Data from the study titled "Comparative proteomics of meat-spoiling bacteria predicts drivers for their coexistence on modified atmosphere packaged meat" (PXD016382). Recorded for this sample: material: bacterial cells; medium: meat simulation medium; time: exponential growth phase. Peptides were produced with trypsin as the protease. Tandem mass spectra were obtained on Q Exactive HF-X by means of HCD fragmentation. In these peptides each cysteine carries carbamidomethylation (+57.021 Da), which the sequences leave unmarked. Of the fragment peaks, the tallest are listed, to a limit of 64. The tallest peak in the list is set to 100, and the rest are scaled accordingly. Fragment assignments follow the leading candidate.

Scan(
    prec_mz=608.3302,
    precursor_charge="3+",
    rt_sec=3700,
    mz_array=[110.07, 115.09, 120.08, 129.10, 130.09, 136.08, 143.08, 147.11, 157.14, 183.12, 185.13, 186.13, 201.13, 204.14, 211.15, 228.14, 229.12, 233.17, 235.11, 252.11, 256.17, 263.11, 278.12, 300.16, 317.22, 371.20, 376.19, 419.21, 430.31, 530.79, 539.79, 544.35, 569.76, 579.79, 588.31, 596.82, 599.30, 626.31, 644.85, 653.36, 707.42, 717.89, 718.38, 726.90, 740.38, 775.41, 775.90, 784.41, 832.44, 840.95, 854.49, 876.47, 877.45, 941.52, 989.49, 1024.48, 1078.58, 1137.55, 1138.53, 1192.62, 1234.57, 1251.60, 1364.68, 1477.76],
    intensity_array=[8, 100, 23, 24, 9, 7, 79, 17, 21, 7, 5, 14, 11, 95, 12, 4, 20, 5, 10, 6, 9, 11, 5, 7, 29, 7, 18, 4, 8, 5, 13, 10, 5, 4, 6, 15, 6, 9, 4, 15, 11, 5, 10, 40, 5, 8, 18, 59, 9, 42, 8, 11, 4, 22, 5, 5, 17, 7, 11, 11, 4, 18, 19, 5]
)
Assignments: 147.11 y1+ +K; 204.14 y2+ +G; 317.22 y3+ +I; 430.31 y4+ +L; 544.35 y5+ +N; 707.42 y6+ +Y; 854.49 y7+ +F; 941.52 y8+ +S; 1078.58 y9+ +H; 539.79 y9++; 1192.62 y10+ +N; 596.82 y10++; 653.36 y11++ +L; 726.90 y12++ +F; 784.41 y13++ +D; 840.95 y14++ +L; 876.47 y15++ +A; 143.08 b2+ +AA; 256.17 b3+ +L; 371.20 b4+ +D; 129.10 y1-H2O+; 130.09 y1-NH3+; 186.13 y2-H2O+; 530.79 y9-H2O++; 588.31 y10-NH3++; 644.85 y11-NH3++; 717.89 y12-H2O++; 718.38 y12-NH3++; 775.41 y13-H2O++; 775.90 y13-NH3++; 832.44 y14-NH3++; 115.09 a2+; 157.14 AL-CO internal; 185.13 AL internal; 201.13 LD-CO internal; 228.14 LN internal; 229.12 LD internal; 235.11 SF internal; 252.11 NH internal; 263.11 DF internal; 278.12 YN internal; 300.16 ALD internal; 376.19 LDF internal; 110.07 H immonium; 120.08 F immonium; 136.08 Y immonium
Proposed sequence: AALDFLNHSFYNLIGK - 99%
PTMs: none; Theoretical neutral mass: 1821.9414 Da; Error: +15.0 ppm; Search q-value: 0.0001; Protein's organism: Carnobacterium divergens